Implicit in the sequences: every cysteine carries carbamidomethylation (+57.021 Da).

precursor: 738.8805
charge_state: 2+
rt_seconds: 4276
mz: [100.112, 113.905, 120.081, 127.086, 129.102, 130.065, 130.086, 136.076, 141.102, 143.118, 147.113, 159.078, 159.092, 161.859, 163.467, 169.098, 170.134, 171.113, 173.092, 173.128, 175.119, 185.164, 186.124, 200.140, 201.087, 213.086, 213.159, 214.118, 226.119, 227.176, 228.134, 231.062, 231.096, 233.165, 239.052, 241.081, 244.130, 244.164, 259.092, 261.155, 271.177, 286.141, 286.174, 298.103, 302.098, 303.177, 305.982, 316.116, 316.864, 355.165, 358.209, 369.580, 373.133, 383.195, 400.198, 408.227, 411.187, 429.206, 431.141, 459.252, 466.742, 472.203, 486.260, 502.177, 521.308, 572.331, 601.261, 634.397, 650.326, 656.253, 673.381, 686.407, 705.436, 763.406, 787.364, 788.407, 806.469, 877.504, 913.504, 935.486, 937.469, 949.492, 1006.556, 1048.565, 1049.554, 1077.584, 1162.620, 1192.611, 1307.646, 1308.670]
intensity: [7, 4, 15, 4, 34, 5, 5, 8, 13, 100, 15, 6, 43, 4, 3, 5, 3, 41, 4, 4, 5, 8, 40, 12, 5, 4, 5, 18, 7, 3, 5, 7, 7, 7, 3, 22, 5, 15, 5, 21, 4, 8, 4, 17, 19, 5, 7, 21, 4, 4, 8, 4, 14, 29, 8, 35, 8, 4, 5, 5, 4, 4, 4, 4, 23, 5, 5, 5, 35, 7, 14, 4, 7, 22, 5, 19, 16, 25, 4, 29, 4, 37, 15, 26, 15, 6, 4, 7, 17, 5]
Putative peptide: EEGIIFN[Deamidated]TLTNPK [99%]
Theoretical neutral mass: 1475.7508 Da | Intensity explained: 25% | Protein: Glutamate synthase (aspB1, Q18C58) | Organism: Clostridioides difficile | Observed mass: 1475.746 Da | Residues the ladder does not order: none
Peak identities:
120.081	immonium F
129.102	y1-H2O
130.086	y1-NH3
147.113	y1
231.096	a2
241.081	b2-H2O
244.164	y2
259.092	b2
298.103	b3-H2O
316.116	b3
358.209	y3
411.187	b4-H2O
429.206	b4
459.252	y4
572.331	y5
673.381	y6
787.364	b7-NH3
788.407	y7
935.486	y8
1048.565	y9

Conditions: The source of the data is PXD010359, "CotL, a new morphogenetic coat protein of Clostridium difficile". The sample originates from Clostridioides difficile 630. Experimental condition: strain: 630; material: spores; extract: total spore proteins, urea 8 M. Protease used: trypsin. Acquired on Q Exactive HF with HCD.